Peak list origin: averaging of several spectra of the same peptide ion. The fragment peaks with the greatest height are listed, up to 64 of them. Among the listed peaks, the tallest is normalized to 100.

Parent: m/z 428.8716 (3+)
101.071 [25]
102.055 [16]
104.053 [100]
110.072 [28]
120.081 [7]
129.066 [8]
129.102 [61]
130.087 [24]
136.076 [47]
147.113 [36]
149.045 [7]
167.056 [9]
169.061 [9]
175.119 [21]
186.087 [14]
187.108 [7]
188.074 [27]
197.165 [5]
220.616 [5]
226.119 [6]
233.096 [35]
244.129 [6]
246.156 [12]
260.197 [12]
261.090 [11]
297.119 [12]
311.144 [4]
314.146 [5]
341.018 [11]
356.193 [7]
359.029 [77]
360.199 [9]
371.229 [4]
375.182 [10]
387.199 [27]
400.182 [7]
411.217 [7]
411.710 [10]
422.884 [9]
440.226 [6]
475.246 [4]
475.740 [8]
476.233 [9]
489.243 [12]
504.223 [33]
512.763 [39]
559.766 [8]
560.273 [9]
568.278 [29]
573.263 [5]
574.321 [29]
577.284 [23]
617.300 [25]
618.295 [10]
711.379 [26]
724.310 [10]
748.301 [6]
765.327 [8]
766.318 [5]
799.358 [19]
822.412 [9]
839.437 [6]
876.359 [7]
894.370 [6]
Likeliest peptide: MEGQQHGEQLK (confidence 0.99)
Formula: C52H85N17O19S
Explained intensity: 52%
Taxon: Escherichia coli
Fragment assignments: y1 (147.113) | y2 (260.197) | y5 (574.321) | y6 (711.379) | y6++ (356.193) | y7 (839.437) | y9++ (512.763) | y10++ (577.284) | b2 (261.090) | y1-H2O (129.102) | y1-NH3 (130.087) | y3-NH3 (371.229) | y7-NH3 (822.412) | y7-H2O++ (411.217) | y7-NH3++ (411.710) | y8-H2O++ (475.246) | y8-NH3++ (475.740) | y10-H2O++ (568.278) | a2 (233.096) | int. GQ (186.087) | int. GQQ (314.146) | imm(Q) (101.071) | imm(E) (102.055) | imm(M) (104.053) | imm(H) (110.072)

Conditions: Biological source: Escherichia coli. Spectra were acquired by HCD fragmentation.